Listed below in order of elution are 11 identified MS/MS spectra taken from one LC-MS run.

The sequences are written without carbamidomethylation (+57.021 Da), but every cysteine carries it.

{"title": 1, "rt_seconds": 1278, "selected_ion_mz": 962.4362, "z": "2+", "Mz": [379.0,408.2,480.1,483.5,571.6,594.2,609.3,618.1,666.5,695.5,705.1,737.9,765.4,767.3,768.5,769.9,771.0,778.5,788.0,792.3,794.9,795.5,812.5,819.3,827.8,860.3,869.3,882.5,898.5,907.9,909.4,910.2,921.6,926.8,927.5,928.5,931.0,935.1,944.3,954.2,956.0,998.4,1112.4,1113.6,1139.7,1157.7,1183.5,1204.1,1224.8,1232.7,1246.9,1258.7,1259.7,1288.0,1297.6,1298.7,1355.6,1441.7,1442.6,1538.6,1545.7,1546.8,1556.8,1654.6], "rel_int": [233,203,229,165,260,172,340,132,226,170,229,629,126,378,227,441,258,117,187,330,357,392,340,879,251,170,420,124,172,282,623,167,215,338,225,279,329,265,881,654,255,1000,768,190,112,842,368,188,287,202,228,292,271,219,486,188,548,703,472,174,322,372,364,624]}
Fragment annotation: [(379.0, "y_3 +GM(+15.99)R"), (480.1, "y_4 +T"), (609.3, "y_5 +E"), (666.5, "y_6 +G"), (767.3, "y_7 +T"), (927.5, "y_8 +C"), (998.4, "y_9 +A"), (1112.4, "y_10 +N"), (1183.5, "y_11 +A"), (1297.6, "y_12 +N"), (1441.7, "y_14 +SG"), (778.5, "y_15 2+ +N"), (1654.6, "y_16 +V"), (827.8, "y_16 2+"), (483.5, "b_5"), (812.5, "b_9"), (1157.7, "b_12 +NAC"), (1258.7, "b_13 +T"), (1545.7, "b_16 +GET"), (1538.6, "y_15-NH3"), (1139.7, "b_12-H2O"), (898.5, "a_10"), (768.5, "y_7 iso1"), (1113.6, "y_10 iso1"), (1259.7, "b_13 iso1"), (1442.6, "y_14 iso1"), (1546.8, "b_16 iso1")]
Possible peptides:
#1 AVVVNSGNANACTGETGM(+15.99)R: 0.99
Chemical formula: C74H126N26O30S2
Calculated monoisotopic mass: 1922.8575 Da
Mass error: +0.2 ppm
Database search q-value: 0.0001

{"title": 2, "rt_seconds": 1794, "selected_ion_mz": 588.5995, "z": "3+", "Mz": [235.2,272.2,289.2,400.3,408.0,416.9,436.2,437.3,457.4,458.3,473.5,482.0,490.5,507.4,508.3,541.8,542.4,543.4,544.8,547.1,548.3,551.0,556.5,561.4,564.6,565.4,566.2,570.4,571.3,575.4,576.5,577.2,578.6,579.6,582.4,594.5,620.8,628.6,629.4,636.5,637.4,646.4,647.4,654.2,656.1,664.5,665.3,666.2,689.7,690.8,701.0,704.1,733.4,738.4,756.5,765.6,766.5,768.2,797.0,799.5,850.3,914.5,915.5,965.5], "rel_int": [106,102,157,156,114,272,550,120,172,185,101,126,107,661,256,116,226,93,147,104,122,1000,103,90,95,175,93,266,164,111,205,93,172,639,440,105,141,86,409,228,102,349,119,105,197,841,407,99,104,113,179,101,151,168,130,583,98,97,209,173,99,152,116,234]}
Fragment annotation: [(289.2, "y_2 +NR"), (436.2, "y_3 +F"), (507.4, "y_4 +A"), (799.5, "y_6 +YE"), (914.5, "y_7 +D"), (551.0, "y_9 2+ +SV"), (701.0, "y_13 2+"), (765.6, "y_14 2+ +E"), (235.2, "b_2 +SF"), (565.4, "b_6"), (664.5, "b_7 +V"), (965.5, "b_10 +SVD"), (738.4, "b_14 2+"), (646.4, "b_7-H2O"), (437.3, "y_3 iso1"), (647.4, "b_7-H2O iso1"), (665.3, "b_7 iso1")]
Possible peptides:
#1 SFEGSGVSVDYEAFNR: 0.99
Chemical formula: C77H110N20O28
Calculated monoisotopic mass: 1762.7798 Da
Mass error: -1.8 ppm
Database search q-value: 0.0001

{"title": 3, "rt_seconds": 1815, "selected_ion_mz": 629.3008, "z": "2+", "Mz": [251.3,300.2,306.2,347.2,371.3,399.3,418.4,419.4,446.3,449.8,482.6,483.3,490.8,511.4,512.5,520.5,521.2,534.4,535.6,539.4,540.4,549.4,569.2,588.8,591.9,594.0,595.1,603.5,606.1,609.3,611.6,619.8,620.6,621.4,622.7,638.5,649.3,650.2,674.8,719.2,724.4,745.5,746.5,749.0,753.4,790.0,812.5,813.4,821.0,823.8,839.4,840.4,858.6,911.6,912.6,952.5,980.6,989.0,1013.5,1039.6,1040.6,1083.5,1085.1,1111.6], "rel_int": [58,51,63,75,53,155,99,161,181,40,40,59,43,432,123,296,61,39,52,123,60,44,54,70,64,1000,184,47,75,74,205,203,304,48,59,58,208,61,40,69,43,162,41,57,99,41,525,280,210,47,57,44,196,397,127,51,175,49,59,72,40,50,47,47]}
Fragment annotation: [(306.2, "y_2 +MR"), (419.4, "y_3 +L"), (534.4, "y_4 +D"), (649.3, "y_5 +D"), (812.5, "y_6 +Y"), (911.6, "y_7 +V"), (1039.6, "y_8 +Q"), (520.5, "y_8 2+"), (347.2, "b_3 +FAQ"), (446.3, "b_4 +V"), (609.3, "b_5 +Y"), (724.4, "b_6 +D"), (839.4, "b_7 +D"), (952.5, "b_8 +L"), (1083.5, "b_9 +M"), (511.4, "y_8-H2O 2+"), (418.4, "a_4"), (620.6, "precursor-H2O 2+"), (650.2, "y_5 iso1"), (813.4, "y_6 iso1"), (912.6, "y_7 iso1"), (1040.6, "y_8 iso1")]
Possible peptides:
#1 FAQVYDDLMR: 0.99
Chemical formula: C56H84N14O17S
Calculated monoisotopic mass: 1256.5860 Da
Mass error: +0.9 ppm
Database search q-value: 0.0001

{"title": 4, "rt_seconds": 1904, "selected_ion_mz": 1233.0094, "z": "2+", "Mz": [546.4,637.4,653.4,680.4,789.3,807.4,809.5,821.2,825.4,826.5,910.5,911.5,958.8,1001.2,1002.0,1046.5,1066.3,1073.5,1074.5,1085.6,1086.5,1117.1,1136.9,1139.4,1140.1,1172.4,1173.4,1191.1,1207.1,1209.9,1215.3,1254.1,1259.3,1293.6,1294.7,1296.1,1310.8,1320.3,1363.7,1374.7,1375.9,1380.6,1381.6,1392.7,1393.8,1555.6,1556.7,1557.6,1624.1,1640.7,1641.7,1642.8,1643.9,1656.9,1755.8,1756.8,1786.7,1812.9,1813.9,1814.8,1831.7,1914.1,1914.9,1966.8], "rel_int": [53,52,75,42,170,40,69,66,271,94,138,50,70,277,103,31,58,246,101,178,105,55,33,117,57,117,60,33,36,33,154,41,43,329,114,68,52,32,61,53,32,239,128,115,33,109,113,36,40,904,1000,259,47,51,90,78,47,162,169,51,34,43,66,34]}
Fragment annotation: [(680.4, "y_5"), (809.5, "y_6 +E"), (910.5, "y_7 +T"), (1073.5, "y_8 +Y"), (1293.6, "y_10 +GY"), (1380.6, "y_11 +S"), (1640.7, "y_13 +PY"), (1755.8, "y_14 +D"), (1812.9, "y_15 +G"), (1001.2, "y_17 2+ +ST"), (1139.4, "y_19 2+ +FE"), (653.4, "b_6"), (825.4, "b_8 +GD"), (1085.6, "b_10 +PY"), (1172.4, "b_11 +S"), (1392.7, "b_13 +GY"), (1555.6, "b_14 +Y"), (1656.9, "b_15 +T"), (1914.9, "b_17 +EE"), (1363.7, "y_11-NH3"), (807.4, "b_8-H2O"), (1374.7, "b_13-H2O"), (826.5, "b_8 iso1"), (911.5, "y_7 iso1"), (1074.5, "y_8 iso1"), (1086.5, "b_10 iso1"), (1173.4, "b_11 iso1"), (1294.7, "y_10 iso1"), (1375.9, "b_13-H2O iso1"), (1381.6, "y_11 iso1"), (1393.8, "b_13 iso1"), (1556.7, "b_14 iso1"), (1641.7, "y_13 iso1"), (1756.8, "y_14 iso1"), (1813.9, "y_15 iso1")]
Possible peptides:
#1 GMFESTGDPYSGYYTEEEFQK: 0.99
Chemical formula: C110H149N23O40S
Calculated monoisotopic mass: 2464.0053 Da
Mass error: -0.4 ppm
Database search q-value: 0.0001

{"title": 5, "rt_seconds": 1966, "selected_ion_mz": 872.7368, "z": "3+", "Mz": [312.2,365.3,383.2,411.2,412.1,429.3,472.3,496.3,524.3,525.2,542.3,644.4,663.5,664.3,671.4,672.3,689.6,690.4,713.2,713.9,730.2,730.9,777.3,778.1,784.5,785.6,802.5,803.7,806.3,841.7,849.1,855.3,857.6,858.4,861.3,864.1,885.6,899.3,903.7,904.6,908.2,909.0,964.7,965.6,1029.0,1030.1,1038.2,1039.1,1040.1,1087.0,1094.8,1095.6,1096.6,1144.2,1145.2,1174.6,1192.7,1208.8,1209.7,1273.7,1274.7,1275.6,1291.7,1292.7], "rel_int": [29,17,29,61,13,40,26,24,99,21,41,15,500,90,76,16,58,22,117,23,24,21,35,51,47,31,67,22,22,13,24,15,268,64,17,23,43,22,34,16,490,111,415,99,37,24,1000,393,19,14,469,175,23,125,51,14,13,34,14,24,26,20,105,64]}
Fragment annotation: [(472.3, "y_4"), (663.5, "y_11 2+"), (713.2, "y_12 2+ +V"), (857.6, "y_14 2+ +CE"), (908.2, "y_15 2+ +T"), (964.7, "y_16 2+ +I"), (1038.2, "y_17 2+ +F"), (1094.8, "y_18 2+ +I"), (1144.2, "y_19 2+ +V"), (1208.8, "y_20 2+ +E"), (429.3, "b_4"), (542.3, "b_5 +I"), (689.6, "b_6 +F"), (802.5, "b_7 +I"), (903.7, "b_8 +T"), (1291.7, "b_11 +CEV"), (312.2, "b_3-H2O"), (411.2, "b_4-H2O"), (524.3, "b_5-H2O"), (671.4, "b_6-H2O"), (784.5, "b_7-H2O"), (1273.7, "b_11-H2O"), (412.1, "b_4-H2O iso1"), (525.2, "b_5-H2O iso1"), (672.3, "b_6-H2O iso1"), (690.4, "b_6 iso1"), (785.6, "b_7-H2O iso1"), (904.6, "b_8 iso1"), (1292.7, "b_11 iso1")]
Possible peptides:
#1 EAEVIFITCEVPEDDEHMPSLR: 0.99
Chemical formula: C112H174N28O40S2
Calculated monoisotopic mass: 2615.1884 Da
Mass error: +0.1 ppm
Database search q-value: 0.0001

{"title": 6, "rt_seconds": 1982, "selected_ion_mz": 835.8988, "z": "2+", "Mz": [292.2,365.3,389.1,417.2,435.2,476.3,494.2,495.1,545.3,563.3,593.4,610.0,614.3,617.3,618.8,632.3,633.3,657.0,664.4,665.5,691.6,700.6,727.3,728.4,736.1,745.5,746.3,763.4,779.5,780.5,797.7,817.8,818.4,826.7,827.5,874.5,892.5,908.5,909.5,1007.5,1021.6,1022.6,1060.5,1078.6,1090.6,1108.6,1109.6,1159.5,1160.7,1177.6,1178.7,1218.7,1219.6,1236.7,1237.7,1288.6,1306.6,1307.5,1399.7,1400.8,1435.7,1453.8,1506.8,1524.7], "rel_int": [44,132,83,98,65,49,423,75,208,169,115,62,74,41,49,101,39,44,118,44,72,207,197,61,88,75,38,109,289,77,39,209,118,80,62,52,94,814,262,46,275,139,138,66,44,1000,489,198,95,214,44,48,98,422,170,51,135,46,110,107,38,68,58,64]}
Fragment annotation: [(365.3, "y_3 +FAK"), (494.2, "y_4 +E"), (593.4, "y_5 +V"), (664.4, "y_6 +A"), (779.5, "y_7 +D"), (908.5, "y_8 +E"), (1021.6, "y_9 +I"), (1108.6, "y_10 +S"), (1236.7, "y_11 +Q"), (618.8, "y_11 2+"), (1399.7, "y_12 +Y"), (700.6, "y_12 2+"), (736.1, "y_13 2+ +A"), (435.2, "b_4"), (563.3, "b_5 +Q"), (763.4, "b_7 +SI"), (892.5, "b_8 +E"), (1007.5, "b_9 +D"), (1078.6, "b_10 +A"), (1177.6, "b_11 +V"), (1306.6, "b_12 +E"), (1524.7, "b_14 +FA"), (476.3, "y_4-H2O"), (1090.6, "y_10-H2O"), (1218.7, "y_11-H2O"), (1219.6, "y_11-NH3"), (610.0, "y_11-H2O 2+"), (417.2, "b_4-H2O"), (545.3, "b_5-H2O"), (632.3, "b_6-H2O"), (745.5, "b_7-H2O"), (874.5, "b_8-H2O"), (1060.5, "b_10-H2O"), (1159.5, "b_11-H2O"), (1288.6, "b_12-H2O"), (1435.7, "b_13-H2O"), (1506.8, "b_14-H2O"), (826.7, "precursor-H2O 2+"), (495.1, "y_4 iso1"), (665.5, "y_6 iso1"), (780.5, "y_7 iso1"), (909.5, "y_8 iso1"), (1022.6, "y_9 iso1"), (1109.6, "y_10 iso1"), (1160.7, "b_11-H2O iso1"), (1178.7, "b_11 iso1"), (1237.7, "y_11 iso1"), (1307.5, "b_12 iso1"), (1400.8, "y_12 iso1")]
Possible peptides:
#1 EAAYQSIEDAVEFAK: 0.99
Chemical formula: C74H111N17O27
Calculated monoisotopic mass: 1669.7835 Da
Mass error: -0.3 ppm
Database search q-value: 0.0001

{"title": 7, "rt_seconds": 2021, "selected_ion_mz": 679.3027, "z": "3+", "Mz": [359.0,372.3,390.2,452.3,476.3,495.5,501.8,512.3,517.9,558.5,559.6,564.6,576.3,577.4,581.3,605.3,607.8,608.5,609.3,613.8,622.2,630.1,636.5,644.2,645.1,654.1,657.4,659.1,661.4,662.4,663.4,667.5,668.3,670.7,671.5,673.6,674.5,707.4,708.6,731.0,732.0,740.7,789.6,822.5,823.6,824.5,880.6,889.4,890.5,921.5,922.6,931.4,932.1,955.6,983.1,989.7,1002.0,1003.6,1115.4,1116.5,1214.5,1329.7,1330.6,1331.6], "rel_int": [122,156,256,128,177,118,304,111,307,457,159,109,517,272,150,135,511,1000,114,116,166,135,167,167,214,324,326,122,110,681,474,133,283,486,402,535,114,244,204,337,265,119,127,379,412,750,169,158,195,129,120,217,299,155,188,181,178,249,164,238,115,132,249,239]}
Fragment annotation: [(390.2, "y_3 +NTR"), (576.3, "y_4 +W"), (707.4, "y_5 +M"), (822.5, "y_6 +D"), (921.5, "y_7 +V"), (517.9, "y_8 2+ +L"), (501.8, "b_8 2+"), (1115.4, "b_9 +L"), (558.5, "b_9 2+"), (1214.5, "b_10 +V"), (607.8, "b_10 2+"), (1329.7, "b_11 +D"), (731.0, "b_12 2+ +M"), (931.4, "b_15 2+ +WNT"), (372.3, "b_3 or y_3-H2O"), (673.6, "precursor-H2O 3+")]
Possible peptides:
#1 IEEQDEEELVDMWNTR: 0.90
Chemical formula: C85H130N22O34S
Calculated monoisotopic mass: 2034.8841 Da
Mass error: +1.1 ppm
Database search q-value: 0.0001

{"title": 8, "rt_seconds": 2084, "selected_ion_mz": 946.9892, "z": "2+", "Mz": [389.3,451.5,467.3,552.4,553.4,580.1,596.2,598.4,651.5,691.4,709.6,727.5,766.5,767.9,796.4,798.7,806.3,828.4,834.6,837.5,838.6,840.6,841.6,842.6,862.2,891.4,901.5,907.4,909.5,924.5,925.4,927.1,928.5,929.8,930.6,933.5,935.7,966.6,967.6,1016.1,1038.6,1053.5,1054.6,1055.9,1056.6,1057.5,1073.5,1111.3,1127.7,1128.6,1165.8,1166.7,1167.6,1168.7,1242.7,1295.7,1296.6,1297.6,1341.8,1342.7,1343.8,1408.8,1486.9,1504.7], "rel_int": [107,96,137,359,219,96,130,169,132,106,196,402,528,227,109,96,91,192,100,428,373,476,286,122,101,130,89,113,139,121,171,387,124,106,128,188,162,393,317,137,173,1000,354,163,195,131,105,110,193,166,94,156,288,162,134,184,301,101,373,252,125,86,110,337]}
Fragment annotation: [(389.3, "y_3 +ELK"), (552.4, "y_4 +Y"), (651.5, "y_5 +V"), (766.5, "y_6 +D"), (837.5, "y_7 +A"), (966.6, "y_8 +E"), (1053.5, "y_9 +S"), (1166.7, "y_10 +I"), (1295.7, "y_11 +E"), (1408.8, "y_12 +L"), (598.4, "b_5"), (727.5, "b_6 +E"), (840.6, "b_7 +I"), (1056.6, "b_9 +SE"), (1127.7, "b_10 +A"), (1242.7, "b_11 +D"), (1341.8, "b_12 +V"), (1504.7, "b_13 +Y"), (467.3, "b_4-H2O"), (909.5, "b_8-H2O"), (1038.6, "b_9-H2O"), (1486.9, "b_13-H2O"), (841.6, "b_7 iso1"), (1054.6, "y_9 iso1"), (1057.5, "b_9 iso1"), (1128.6, "b_10 iso1"), (1342.7, "b_12 iso1")]
Possible peptides:
#1 LIEELEISEADVYELK: 0.99
Chemical formula: C85H137N17O31
Calculated monoisotopic mass: 1891.9666 Da
Mass error: -1.5 ppm
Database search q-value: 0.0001

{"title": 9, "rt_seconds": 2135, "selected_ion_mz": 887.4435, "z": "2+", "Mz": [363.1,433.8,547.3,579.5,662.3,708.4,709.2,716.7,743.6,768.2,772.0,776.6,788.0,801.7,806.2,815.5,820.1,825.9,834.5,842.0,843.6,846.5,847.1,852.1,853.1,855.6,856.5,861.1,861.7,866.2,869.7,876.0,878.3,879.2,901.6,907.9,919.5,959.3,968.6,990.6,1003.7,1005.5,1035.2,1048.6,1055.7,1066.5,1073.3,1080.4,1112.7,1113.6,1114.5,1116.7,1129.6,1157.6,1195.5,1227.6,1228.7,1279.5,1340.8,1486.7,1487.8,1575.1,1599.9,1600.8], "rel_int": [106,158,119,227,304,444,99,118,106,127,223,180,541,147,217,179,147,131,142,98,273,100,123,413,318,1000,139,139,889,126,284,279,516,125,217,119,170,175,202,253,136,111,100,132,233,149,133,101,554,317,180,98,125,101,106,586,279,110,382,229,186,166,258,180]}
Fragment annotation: [(579.5, "y_4"), (708.4, "y_5 +E"), (855.6, "y_6 +F"), (968.6, "y_7 +L"), (1055.7, "y_8 +S"), (1112.7, "y_9 +G"), (1227.6, "y_10 +D"), (1340.8, "y_11 +L"), (788.0, "y_13 2+ +YA"), (852.1, "y_14 2+ +Q"), (363.1, "b_3 +AQY"), (547.3, "b_5 +AL"), (662.3, "b_6 +D"), (919.5, "b_9 +GSL"), (1066.5, "b_10 +F"), (1195.5, "b_11 +E"), (1486.7, "b_13 +QY"), (1599.9, "b_14 +I"), (901.6, "b_9-H2O"), (1048.6, "b_10-H2O"), (878.3, "precursor-H2O 2+"), (856.5, "y_6 iso1"), (1113.6, "y_9 iso1"), (1228.7, "y_10 iso1"), (1487.8, "b_13 iso1"), (1600.8, "b_14 iso1")]
Possible peptides:
#1 AQYALDGSLFEQYIR: 0.99
Chemical formula: C81H120N20O25
Calculated monoisotopic mass: 1772.8733 Da
Mass error: -0.5 ppm
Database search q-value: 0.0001

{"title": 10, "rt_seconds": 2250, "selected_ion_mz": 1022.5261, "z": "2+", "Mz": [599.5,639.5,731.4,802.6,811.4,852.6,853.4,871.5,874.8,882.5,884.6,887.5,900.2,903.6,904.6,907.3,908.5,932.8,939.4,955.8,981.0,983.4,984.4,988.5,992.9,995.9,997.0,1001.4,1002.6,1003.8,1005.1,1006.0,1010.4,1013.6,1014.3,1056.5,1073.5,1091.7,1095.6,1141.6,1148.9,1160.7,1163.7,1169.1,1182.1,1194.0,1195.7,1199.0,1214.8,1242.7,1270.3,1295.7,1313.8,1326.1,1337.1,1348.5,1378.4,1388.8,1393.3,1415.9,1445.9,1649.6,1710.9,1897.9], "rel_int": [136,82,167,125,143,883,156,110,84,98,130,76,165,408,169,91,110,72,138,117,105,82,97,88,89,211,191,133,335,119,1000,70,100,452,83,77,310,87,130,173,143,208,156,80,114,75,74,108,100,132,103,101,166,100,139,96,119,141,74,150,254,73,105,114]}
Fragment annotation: [(731.4, "y_6"), (802.6, "y_7 +A"), (903.6, "y_8 +T"), (1002.6, "y_9 +V"), (1073.5, "y_10 +A"), (1160.7, "y_11 +S"), (1388.8, "y_13 +DL"), (1445.9, "y_14 +G"), (884.6, "b_9"), (1141.6, "b_12 +SAV"), (1242.7, "b_13 +T"), (1313.8, "b_14 +A"), (1897.9, "b_19"), (1295.7, "b_14-H2O"), (1214.8, "a_13"), (599.5, "b_6 or y_5-NH3"), (1013.6, "precursor-H2O 2+"), (904.6, "y_8 iso1"), (1003.8, "y_9 iso1")]
Possible peptides:
#1 ADVAEIGDLSAVTADIENLK: 0.90
Chemical formula: C87H146N22O34
Calculated monoisotopic mass: 2043.0372 Da
Mass error: +0.2 ppm
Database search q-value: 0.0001

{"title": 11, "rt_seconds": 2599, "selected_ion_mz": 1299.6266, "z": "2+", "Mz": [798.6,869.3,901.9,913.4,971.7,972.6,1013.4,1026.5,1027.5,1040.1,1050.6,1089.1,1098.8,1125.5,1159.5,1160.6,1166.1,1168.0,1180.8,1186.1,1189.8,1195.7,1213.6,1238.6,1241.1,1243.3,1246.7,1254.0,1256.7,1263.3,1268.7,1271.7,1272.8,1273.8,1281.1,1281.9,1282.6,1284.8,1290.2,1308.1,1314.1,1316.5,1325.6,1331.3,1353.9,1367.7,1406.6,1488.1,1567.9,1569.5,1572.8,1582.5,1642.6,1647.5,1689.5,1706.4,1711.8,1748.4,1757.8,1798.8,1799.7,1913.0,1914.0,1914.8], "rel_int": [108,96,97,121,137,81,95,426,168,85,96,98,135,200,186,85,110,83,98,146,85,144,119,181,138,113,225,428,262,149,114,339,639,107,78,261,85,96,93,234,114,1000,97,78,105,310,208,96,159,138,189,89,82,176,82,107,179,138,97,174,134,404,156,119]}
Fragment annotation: [(913.4, "y_7"), (1026.5, "y_8 +L"), (1125.5, "y_9 +V"), (1238.6, "y_10 +L"), (1367.7, "y_11 +E"), (1567.9, "y_13 +TV"), (1711.8, "y_15 +GS"), (1798.8, "y_16 +S"), (1913.0, "y_17 +N"), (1572.8, "b_16"), (869.3, "b_9-H2O"), (1013.4, "b_11-H2O or y_18 2+"), (1213.6, "y_22 2+ or b_13-H2O"), (1027.5, "y_8 iso1"), (1799.7, "y_16 iso1"), (1914.0, "y_17 iso1")]
Possible peptides:
#1 DGDTIALNSGSTVELVLDYLEDMK: 0.99
Chemical formula: C111H180N26O43S
Calculated monoisotopic mass: 2597.2418 Da
Mass error: -1.2 ppm
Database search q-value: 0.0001

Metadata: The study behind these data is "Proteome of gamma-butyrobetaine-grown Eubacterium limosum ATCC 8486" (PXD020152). The sample was prepared from Eubacterium limosum. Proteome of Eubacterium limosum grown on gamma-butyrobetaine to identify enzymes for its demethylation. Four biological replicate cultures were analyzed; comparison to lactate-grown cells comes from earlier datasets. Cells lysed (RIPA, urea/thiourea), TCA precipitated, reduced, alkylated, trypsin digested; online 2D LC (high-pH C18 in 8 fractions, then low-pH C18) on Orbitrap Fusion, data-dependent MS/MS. Sample details: strain: ATCC 8486; genome: CP019962.1; material: cells; treatment: gamma-butyrobetaine as growth substrate; dose: 50 mM; medium: defined anaerobic low salt medium. Proteins were digested with trypsin. Source instrument: Orbitrap Fusion. Fragment masses are of low resolution, good to about 0.5 m/z.